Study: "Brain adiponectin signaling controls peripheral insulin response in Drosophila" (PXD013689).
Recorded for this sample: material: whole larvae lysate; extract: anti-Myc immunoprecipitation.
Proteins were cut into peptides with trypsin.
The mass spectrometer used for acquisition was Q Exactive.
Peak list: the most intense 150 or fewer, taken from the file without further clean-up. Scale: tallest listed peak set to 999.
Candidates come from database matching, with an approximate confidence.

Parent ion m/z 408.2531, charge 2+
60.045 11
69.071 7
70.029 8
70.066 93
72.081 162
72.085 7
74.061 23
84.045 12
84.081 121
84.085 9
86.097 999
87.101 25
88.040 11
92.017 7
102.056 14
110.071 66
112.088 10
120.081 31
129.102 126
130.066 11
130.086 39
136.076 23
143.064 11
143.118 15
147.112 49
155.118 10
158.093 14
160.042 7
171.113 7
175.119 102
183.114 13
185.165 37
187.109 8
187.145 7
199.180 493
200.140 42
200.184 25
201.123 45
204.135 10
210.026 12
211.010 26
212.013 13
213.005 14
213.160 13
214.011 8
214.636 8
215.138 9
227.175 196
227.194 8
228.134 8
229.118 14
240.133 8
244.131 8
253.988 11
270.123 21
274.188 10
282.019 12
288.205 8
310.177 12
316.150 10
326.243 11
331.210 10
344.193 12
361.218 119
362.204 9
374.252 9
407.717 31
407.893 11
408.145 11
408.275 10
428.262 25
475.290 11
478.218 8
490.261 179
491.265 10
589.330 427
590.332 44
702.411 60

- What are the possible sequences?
  LLVESVR (98%)

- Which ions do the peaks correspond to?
  S immonium = 60.045, V immonium = 72.081, E-H2O immonium = 84.045, L/I immonium = 86.097, L/I immonium iso1 = 87.101, E immonium = 102.056, R-NH3 immonium = 112.088, y1-NH3 = 158.093, y1 = 175.119, int LV-CO = 185.165, int SV = 187.109, a2 = 199.180, a2 iso1 = 200.184, int VE-CO = 201.123, int LV = 213.160, b2 = 227.175, int VE = 229.118, y2 = 274.188, int VES = 316.150, b3 = 326.243, y3-NH3 = 344.193, y3 = 361.218, y4 = 490.261, y4 iso1 = 491.265, y5 = 589.330, y5 iso1 = 590.332, y6 = 702.411

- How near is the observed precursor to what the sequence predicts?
  Theoretical m/z = 408.2529, thus error = +0.5 ppm.